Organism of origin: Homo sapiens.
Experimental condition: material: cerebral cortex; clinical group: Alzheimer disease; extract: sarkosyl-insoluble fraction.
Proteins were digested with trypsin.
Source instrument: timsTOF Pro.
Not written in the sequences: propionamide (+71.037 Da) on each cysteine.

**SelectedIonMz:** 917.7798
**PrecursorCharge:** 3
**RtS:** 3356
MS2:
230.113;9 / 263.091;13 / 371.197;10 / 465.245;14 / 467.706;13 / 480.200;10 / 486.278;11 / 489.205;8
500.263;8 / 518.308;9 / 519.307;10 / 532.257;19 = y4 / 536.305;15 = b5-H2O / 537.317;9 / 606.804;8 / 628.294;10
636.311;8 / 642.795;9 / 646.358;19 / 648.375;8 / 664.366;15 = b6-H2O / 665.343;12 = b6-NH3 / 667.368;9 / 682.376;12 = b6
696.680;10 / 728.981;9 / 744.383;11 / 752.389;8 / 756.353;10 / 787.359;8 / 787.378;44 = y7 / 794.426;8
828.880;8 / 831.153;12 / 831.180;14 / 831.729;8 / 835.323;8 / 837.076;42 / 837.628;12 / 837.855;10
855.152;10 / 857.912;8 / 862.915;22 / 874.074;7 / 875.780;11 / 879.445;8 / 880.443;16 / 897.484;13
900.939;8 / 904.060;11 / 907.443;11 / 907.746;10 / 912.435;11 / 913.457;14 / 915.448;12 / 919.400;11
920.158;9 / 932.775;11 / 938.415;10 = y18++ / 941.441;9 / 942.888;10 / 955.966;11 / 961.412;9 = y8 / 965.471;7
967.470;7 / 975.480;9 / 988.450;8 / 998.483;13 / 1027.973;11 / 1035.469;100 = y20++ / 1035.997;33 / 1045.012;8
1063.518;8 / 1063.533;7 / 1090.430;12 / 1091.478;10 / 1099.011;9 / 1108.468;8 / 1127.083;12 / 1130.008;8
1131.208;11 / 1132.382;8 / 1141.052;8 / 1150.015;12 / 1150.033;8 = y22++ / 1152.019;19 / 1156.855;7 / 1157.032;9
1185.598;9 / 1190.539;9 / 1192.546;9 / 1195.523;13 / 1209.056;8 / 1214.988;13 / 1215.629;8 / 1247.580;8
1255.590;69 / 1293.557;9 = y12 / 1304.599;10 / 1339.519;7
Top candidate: ELPLTQPPSAHSSITSGSCPGTPEMR
Confidence in the match: 90%
Modified residues: only the fixed ones; Molecular formula: C115H187N33O41S2; Monoisotopic mass: 2750.3004 Da; Explained intensity: 20%; Protein's organism: Homo sapiens; Order not shown by the fragments: E1-L4, T5-Q6, S9-I14, T15-S18, P20-T22, P23-R26